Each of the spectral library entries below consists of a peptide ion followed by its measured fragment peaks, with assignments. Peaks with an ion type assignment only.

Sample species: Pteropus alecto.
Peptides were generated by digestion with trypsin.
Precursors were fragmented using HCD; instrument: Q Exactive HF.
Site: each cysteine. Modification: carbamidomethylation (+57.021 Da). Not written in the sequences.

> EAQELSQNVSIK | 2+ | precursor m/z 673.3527
101.071 / 81 "immonium Q"
102.055 / 20 "a1"
129.102 / 91 "y1-H2O"
130.086 / 31 "y1-NH3"
147.113 / 57 "y1"
173.092 / 31 "a2"
173.129 / 13 "internal LS-CO"
183.076 / 40 "b2-H2O"
200.103 / 28 "internal AQ"
201.087 / 17 "b2"
201.124 / 8 "internal LS"
216.098 / 18 "internal SQ"
240.098 / 11 "internal QE-H2O"
258.108 / 44 "internal QE"
260.197 / 12 "y2"
311.135 / 79 "b3-H2O"
329.146 / 26 "b3"
330.140 / 17 "internal SQN"
347.229 / 47 "y3"
429.209 / 11 "internal SQNV"
440.175 / 20 "b4-H2O"
446.296 / 9 "y4"
458.186 / 11 "b4"
560.344 / 17 "y5"
564.307 / 23 "y10-H2O++"
671.367 / 9 "y6-NH3"
688.400 / 18 "y6"
758.405 / 18 "y7-NH3"
775.430 / 100 "y7"
888.515 / 42 "y8"
1017.560 / 35 "y9"
1128.581 / 7 "y10-NH3"
Est. probability: 99%